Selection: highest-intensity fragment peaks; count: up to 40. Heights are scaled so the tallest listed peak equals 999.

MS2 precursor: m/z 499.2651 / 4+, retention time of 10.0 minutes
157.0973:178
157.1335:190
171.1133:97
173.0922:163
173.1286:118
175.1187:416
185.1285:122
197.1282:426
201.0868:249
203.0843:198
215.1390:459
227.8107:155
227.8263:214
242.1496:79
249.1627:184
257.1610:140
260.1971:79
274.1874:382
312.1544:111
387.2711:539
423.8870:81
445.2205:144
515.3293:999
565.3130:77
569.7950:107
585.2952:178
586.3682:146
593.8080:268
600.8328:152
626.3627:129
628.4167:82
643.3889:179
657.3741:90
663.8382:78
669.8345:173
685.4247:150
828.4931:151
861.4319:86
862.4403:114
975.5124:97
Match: EISLKDKFENM[Oxidation]GAQLVR (prob. 0.90)
PTMs: oxidation on M11
Formula: C86H144N24O28S
Monoisotopic mass: 1993.0303 Da
Precursor error: +0.5 ppm
Intensity explained: 48%
Cleavages seen: 6 of 16
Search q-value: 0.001
Observed mass: 1993.031 Da
Marked peaks: y1 175.12, a2 215.14, internal-QL 242.15, y2-NH3 257.16, y2 274.19, b3-H2O 312.15, y3 387.27, y4 515.33, y5 586.37, b10-H2O^2+ 593.81, y6-NH3 626.36, y6 643.39

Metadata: Enzyme: trypsin. The mass spectrometer used for acquisition was Orbitrap Exploris 240.